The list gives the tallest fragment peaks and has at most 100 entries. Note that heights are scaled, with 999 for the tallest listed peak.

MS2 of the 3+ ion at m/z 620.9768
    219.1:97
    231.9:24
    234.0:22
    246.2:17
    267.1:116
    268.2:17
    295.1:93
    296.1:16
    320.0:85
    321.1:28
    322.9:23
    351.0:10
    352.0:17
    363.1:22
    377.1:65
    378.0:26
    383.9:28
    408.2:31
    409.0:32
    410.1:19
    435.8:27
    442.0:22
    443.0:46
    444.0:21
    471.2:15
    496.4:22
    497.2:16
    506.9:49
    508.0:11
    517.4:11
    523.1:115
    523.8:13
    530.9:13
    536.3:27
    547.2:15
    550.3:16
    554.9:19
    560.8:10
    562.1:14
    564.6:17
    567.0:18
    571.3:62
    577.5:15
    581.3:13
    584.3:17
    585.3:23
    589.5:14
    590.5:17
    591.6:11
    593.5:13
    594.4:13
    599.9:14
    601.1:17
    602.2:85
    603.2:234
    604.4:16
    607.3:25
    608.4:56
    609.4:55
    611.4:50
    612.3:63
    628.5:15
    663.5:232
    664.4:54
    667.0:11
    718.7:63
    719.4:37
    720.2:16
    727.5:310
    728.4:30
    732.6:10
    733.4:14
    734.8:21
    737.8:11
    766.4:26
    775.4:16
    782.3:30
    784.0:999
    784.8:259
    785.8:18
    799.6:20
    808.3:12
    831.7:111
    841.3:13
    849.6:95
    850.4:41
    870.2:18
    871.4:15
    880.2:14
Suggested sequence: YMLQALEAAHADATEVK
Assignment confidence: 0.99
Modifications: none
Matched intensity: 46%
Backbone bonds with an ion: 7 of 16
Protein: Mitochondrial ribosomal protein L22 (CHLRE_05g242950v5, A0A2K3DSG6)
Residues: 272-288
Species: Chlamydomonas reinhardtii
Measured neutral mass: 1859.909 Da
Ion assignments: 267.1: a2, 295.1: b2, 408.2: b3, 435.8: y8²⁺, 496.4: b9²⁺, 506.9: y10²⁺, 523.1: y15³⁺, 536.3: b4, 571.3: y11²⁺, 607.3: b5, 663.5: y13²⁺, 727.5: y14²⁺, 784.0: y15²⁺

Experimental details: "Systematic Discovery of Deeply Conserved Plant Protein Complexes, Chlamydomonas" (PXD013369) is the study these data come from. The sample was obtained from Chlamydomonas reinhardtii. Experimental condition: run type: fraction series; strain: UTEX 2337 (cell wall-less); material: whole cells; extract: nuclear extract (CelLytic PN kit); method: size exclusion fractionation (BioSep-SEC-s4000), Orbitrap Fusion; fraction: 14. Digested with trypsin. Fragment masses are of low resolution, good to about 0.5 m/z.